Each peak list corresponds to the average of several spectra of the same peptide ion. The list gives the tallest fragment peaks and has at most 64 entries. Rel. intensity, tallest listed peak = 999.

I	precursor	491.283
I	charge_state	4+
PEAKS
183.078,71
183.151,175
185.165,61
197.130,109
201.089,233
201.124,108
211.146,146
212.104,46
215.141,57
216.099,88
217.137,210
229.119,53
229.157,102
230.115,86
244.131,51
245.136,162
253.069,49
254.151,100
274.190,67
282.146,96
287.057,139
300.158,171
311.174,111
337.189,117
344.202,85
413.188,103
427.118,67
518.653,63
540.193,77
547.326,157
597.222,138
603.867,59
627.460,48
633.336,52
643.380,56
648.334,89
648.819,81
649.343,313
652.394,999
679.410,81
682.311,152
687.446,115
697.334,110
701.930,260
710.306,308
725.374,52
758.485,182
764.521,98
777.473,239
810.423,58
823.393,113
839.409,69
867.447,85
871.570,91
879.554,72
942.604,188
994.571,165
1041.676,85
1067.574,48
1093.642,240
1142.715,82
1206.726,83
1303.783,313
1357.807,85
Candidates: {"EAVM(ox)IVPIVDDHLILIR": 0.99}
Elemental formula: C89H152N22O25S
Calculated mass: 1961.1020 Da
Explained intensity: 37%
Source protein: ADP compounds hydrolase NudE (nudE, P45799)
Position in protein: 48-64
Ions assigned: 652.394 is y11++ | 1303.783 is y11 | 701.930 is y12++ | 1093.642 is y9 | 201.089 is b2 | 300.158 is b3 | 994.571 is y8 | 547.326 is y9++ | 764.521 is y6 | 282.146 is b3-H2O | 1206.726 is y10 | 879.554 is y7 | 183.078 is b2-H2O | 603.867 is y10++ | 627.460 is y5

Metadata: The sample comes from Escherichia coli. Fragmentation by HCD.